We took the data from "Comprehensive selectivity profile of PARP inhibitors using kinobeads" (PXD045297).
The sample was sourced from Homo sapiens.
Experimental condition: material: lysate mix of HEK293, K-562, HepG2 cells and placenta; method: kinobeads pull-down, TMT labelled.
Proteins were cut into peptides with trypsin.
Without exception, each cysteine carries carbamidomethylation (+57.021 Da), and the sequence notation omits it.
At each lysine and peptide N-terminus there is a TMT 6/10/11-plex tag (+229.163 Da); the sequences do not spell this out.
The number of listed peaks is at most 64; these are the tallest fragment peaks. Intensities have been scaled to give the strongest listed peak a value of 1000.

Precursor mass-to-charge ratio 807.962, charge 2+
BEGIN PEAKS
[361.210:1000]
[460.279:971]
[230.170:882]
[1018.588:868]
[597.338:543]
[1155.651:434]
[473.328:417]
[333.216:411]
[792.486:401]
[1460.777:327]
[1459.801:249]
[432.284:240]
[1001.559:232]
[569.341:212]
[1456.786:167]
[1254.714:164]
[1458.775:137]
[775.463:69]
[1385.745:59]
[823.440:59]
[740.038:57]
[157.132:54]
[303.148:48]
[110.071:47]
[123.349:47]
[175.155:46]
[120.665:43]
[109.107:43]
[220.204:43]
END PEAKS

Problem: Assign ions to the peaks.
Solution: 361.210: b1, 460.279: b2, 230.170: intact tag, 1018.588: y6, 597.338: b3, 1155.651: y7, 473.328: y2, 333.216: a1, 792.486: y4, 432.284: a2, 1001.559: y6-NH3, 569.341: a3, 1254.714: y8, 775.463: y4-NH3, 823.440: b5, 110.071: H immonium

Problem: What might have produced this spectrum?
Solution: {"MVHPEYRPK": "99%"}